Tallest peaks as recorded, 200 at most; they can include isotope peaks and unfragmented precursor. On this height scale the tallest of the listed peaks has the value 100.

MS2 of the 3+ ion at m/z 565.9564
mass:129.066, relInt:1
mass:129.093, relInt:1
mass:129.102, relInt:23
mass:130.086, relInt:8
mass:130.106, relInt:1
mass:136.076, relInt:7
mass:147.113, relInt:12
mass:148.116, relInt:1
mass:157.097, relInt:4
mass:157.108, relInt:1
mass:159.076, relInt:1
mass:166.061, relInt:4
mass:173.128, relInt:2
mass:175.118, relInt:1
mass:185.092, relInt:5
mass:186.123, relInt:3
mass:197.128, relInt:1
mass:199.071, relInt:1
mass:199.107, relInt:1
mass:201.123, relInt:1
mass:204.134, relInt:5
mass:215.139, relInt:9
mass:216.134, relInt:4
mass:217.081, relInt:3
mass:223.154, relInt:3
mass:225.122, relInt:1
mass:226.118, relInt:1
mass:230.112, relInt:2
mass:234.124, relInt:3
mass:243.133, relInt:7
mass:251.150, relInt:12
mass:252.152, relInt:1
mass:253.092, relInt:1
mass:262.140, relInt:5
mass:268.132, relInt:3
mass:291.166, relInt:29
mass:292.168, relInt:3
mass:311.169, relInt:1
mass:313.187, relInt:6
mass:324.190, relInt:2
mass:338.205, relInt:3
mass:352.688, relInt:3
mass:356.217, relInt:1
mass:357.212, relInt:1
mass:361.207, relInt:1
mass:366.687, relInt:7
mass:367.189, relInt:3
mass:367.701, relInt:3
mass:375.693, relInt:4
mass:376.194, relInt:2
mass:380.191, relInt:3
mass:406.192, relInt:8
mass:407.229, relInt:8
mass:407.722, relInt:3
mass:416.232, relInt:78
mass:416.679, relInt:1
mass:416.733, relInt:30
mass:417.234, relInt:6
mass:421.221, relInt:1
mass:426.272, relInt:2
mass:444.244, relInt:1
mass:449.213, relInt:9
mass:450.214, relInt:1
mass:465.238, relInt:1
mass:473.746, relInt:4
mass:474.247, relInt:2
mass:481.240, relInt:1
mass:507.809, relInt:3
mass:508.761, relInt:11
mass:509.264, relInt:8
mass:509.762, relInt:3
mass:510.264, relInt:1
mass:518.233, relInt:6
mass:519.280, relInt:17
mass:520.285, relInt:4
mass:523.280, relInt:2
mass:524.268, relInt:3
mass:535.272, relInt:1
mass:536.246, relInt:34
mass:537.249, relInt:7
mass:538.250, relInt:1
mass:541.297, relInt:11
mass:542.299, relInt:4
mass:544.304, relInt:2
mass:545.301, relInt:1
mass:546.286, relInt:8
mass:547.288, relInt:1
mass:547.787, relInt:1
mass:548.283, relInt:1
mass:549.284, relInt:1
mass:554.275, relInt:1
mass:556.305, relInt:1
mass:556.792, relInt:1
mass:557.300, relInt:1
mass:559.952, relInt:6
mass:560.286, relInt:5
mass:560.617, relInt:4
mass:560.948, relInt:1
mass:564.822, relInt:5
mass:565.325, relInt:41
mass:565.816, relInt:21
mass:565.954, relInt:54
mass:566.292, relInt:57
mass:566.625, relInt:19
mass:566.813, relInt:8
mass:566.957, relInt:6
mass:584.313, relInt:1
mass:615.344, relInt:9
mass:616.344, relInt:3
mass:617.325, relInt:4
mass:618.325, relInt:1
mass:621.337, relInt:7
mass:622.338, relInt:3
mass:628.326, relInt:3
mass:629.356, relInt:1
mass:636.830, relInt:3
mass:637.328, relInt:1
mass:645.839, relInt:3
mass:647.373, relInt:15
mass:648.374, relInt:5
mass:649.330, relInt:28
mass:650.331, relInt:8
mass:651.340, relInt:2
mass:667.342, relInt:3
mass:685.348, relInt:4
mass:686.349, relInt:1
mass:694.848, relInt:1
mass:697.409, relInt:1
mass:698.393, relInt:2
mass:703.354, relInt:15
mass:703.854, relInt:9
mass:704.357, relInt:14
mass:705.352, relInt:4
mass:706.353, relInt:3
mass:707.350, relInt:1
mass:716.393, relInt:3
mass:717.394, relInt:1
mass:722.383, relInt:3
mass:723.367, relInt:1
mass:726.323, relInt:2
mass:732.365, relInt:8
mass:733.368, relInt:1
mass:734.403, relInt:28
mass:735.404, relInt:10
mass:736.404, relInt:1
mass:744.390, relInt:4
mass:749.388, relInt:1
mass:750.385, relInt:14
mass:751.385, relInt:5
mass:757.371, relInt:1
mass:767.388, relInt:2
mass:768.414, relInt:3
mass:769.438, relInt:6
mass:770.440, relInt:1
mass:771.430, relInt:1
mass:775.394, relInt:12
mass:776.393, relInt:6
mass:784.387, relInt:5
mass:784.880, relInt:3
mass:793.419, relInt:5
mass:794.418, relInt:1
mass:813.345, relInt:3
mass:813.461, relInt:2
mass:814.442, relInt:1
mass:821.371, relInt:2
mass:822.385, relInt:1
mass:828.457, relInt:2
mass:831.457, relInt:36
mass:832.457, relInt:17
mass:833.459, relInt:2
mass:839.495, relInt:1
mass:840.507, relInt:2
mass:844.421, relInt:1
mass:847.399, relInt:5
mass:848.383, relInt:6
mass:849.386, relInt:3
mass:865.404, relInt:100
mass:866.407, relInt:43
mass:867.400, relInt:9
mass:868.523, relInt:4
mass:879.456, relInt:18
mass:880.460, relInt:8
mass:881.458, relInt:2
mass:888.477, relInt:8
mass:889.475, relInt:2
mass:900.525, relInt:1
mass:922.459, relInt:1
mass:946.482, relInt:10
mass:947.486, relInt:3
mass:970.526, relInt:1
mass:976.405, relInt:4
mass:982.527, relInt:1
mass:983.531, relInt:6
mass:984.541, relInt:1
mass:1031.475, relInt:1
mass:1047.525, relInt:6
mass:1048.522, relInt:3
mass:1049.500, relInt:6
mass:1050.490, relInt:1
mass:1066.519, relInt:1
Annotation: 147.113 y1 +K | 204.134 y2 +G | 291.166 y3 +S | 406.192 y4 +D | 519.280 y5 +L | 647.373 y6 +K | 324.190 y6(2+) | 734.403 y7 +S | 367.701 y7(2+) | 831.457 y8 +P | 416.232 y8(2+) | 946.482 y9 +D | 473.746 y9(2+) | 1047.525 y10 +T | 524.268 y10(2+) | 449.213 b3 +RYE | 536.246 b4 +S | 649.330 b5 +L | 750.385 b6 +T | 375.693 b6(2+) | 865.404 b7 +D | 1049.500 b9 +PS | 645.839 b11(2+) +KL | 703.354 b12(2+) +D | 129.102 y1-18 | 130.086 y1-17 | 186.123 y2-18 | 629.356 y6-18 | 716.393 y7-18 | 407.229 y8-18(2+) | 407.722 y8-17(2+) | 465.238 y9-17(2+) | 518.233 b4-18 | 732.365 b6-18 | 366.687 b6-18(2+) | 847.399 b7-18 | 848.383 b7-17 | 1031.475 b9-18 | 636.830 b11-18(2+) | 421.221 a3 | 621.337 a5 | 722.383 a6 | 559.952 p-18(3+) | 565.954 p(3+) | 157.097 internal PS-28 | 173.128 internal SL-28 | 185.092 internal PS | 197.128 internal LT-18 | 199.071 internal ES-18 | 201.123 internal SL | 215.139 internal LT | 216.134 internal SK | 217.081 internal ES | 313.187 internal PSK | 357.212 internal KLD | 426.272 internal PSKL | 444.244 internal SKLD | 541.297 internal PSKLD | 628.326 internal PSKLDS | 136.076 Imm-Y | 130.106 y1-18 iso1 | 148.116 y1 iso1 | 292.168 y3 iso1 | 367.189 b6-18(2+) iso1 | 376.194 b6(2+) iso1 | 416.733 y8(2+) iso1 | 417.234 y8(2+) iso2 | 450.214 b3 iso1 | 474.247 y9(2+) iso1 | 520.285 y5 iso1 | 537.249 b4 iso1 | 538.250 b4 iso2 | 542.299 internal PSKLD iso1 | 560.286 p-18(3+) iso1 | 560.617 p-18(3+) iso2 | 560.948 p-18(3+) iso3 | 566.292 p(3+) iso1 | 566.625 p(3+) iso2 | 566.957 p(3+) iso3 | 622.338 a5 iso1 | 637.328 b11-18(2+) iso1 | 648.374 y6 iso1 | 650.331 b5 iso1 | 703.854 b12(2+) iso1 | 704.357 b12(2+) iso2 | 717.394 y7-18 iso1 | 733.368 b6-18 iso1 | 735.404 y7 iso1 | 736.404 y7 iso2 | 751.385 b6 iso1 | 832.457 y8 iso1 | 833.459 y8 iso2 | 849.386 b7-17 iso1 | 866.407 b7 iso1 | 947.486 y9 iso1 | 1048.522 y10 iso1
Best candidate: RYESLTDPSKLDSGK (prob. 99%)
Mods: none | Monoisotopic mass: 1694.8475 Da | Precursor neutral mass: 1694.847 Da | Order not shown by the fragments: R1-E3

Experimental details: Sample species: Homo sapiens. Sample conditions: run type: fraction series; strain: Hep3B; material: cells; health: hepatocellular carcinoma; method: Q Exactive, data-dependent LC-MS/MS; fraction: fraction 23. Method used for fragmentation: HCD.